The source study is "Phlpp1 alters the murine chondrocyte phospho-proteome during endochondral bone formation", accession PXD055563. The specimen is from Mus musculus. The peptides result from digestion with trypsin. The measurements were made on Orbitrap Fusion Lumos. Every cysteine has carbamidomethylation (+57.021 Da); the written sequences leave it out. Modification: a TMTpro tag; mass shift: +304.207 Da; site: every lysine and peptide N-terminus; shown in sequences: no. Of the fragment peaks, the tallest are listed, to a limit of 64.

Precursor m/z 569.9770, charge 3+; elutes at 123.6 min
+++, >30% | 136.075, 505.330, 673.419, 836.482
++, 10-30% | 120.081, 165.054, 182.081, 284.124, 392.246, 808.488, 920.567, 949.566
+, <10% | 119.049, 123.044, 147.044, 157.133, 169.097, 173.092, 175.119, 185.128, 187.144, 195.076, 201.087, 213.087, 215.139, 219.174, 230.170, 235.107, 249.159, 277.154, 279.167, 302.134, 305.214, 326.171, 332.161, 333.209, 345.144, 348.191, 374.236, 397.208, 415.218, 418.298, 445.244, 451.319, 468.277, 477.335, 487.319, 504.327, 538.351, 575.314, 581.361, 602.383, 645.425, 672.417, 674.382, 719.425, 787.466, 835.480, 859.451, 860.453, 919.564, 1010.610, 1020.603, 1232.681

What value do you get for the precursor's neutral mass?
1706.909 Da, from (m/z − 1.00728) × 3.

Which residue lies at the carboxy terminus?
Tyrosine (Y)

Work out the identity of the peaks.
y1+ 182.081
y2+ 345.144
b1+ 392.246
b2+ 505.330
b3+ 602.383
b4+ 673.419
b5+ 836.482
b6+ 949.566
b7+ 1020.603
b2-H2O+ 487.319
b9-H2O+ 1232.681
a2+ 477.335
a4+ 645.425
a5+ 808.488
internal-LA-CO 157.133
internal-PA 169.097
internal-AE-CO 173.092
internal-LA 185.128
internal-TL-CO 187.144
internal-AE 201.087
internal-TL 215.139
internal-AY 235.107
internal-YL-CO 249.159
internal-YL 277.154
internal-AET-H2O 284.124
internal-AET 302.134
internal-PAY 332.161
internal-AYL 348.191
internal-LAET 415.218
internal-IPAY 445.244
immonium Y 136.075
whole tag 305.214

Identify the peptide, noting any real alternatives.
SIPAYLAETLYY
Match confidence: confident

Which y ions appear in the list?
y1 and y2.